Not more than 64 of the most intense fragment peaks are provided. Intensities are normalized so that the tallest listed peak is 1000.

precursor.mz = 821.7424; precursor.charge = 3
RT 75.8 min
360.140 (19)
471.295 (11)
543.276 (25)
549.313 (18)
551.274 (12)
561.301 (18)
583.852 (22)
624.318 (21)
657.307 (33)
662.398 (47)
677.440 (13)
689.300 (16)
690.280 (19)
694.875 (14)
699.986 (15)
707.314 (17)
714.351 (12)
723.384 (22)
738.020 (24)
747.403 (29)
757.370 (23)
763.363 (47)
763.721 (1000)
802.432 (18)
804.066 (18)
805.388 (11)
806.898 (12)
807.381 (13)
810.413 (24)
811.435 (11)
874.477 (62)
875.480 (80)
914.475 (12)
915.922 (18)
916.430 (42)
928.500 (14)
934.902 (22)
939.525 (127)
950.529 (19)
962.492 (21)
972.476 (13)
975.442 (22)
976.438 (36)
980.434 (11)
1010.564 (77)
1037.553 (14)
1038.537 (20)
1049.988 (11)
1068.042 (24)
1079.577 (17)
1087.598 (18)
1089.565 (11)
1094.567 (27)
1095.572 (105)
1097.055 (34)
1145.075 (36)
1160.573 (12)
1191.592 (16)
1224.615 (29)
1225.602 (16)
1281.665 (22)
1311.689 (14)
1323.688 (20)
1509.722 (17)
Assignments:
* 972.476 = y8+
* 551.274 = y9++
* 657.307 = y11++
* 757.370 = y13++
* 806.898 = y14++
* 962.492 = y17++
* 1068.042 = y19++
* 763.721 = y21+++
* 1145.075 = b22++
Candidate: SSPGPNPLTVSLPDQ[+0.9840]PASYELHR
Chance of being right: 0.70
Precursor neutral mass: 2462.205 Da

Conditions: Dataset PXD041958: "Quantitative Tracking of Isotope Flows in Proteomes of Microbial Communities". Conditions of this sample: organism: acid mine drainage microbial community; material: biofilm; time: time point 0; setting: laboratory bioreactor, 40 °C, aerobic. The enzyme used for digestion was trypsin. Instrument: LTQ Orbitrap Velos, CID.